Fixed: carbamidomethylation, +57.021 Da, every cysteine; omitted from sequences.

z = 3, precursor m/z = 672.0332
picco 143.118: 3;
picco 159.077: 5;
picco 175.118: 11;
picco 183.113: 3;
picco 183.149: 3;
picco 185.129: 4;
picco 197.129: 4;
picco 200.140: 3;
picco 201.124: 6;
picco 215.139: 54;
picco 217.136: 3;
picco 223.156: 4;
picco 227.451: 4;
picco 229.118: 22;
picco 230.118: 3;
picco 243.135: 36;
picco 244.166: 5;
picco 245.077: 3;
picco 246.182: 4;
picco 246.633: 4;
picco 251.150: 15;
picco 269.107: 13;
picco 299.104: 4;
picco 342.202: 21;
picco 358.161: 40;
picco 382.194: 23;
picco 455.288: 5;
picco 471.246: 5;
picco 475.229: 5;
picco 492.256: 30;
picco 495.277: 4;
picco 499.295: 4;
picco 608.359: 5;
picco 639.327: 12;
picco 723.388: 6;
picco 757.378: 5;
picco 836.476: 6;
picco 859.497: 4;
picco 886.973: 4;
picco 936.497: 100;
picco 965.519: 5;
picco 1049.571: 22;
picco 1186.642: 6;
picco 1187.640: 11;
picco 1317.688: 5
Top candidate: LEDLLLMHLPSLFPGYR
Chance of being right: 0.99
Mods: none; Elemental formula: C95H148N22O24S; Monoisotopic mass: 2013.0758 Da; Error: +1.0 ppm; Cleavages seen: 10 of 16; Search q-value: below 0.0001; Source protein: Polyphosphate kinase (ppk, A1B1L3); Residues: 217-233; Taxon: Paracoccus denitrificans; Measured neutral mass: 2013.078 Da
Fragment annotation: [(175.118, "y1"), (183.113, "int SL-H2O"), (201.124, "int SL"), (215.139, "a2"), (223.156, "int HL-CO"), (229.118, "int DL"), (243.135, "b2"), (245.077, "int ED"), (246.633, "y4++"), (251.150, "int HL"), (269.107, "int MH"), (342.202, "int DLL"), (358.161, "b3"), (382.194, "int LMH"), (455.288, "int DLLL"), (471.246, "b4"), (475.229, "y4-NH3"), (492.256, "y4"), (495.277, "int LLMH"), (639.327, "y5"), (936.497, "y8"), (965.519, "b8"), (1049.571, "y9"), (1186.642, "y10"), (1317.688, "y11")]

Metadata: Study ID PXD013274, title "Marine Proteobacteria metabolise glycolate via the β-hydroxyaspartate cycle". This sample is of Paracoccus denitrificans PD1222 origin. Sample conditions: strain: PD1222; material: cells; time: mid-exponential phase; extract: SDS lysate, tryptic peptides (SP3). Digestion protease: trypsin. Measured on Q Exactive.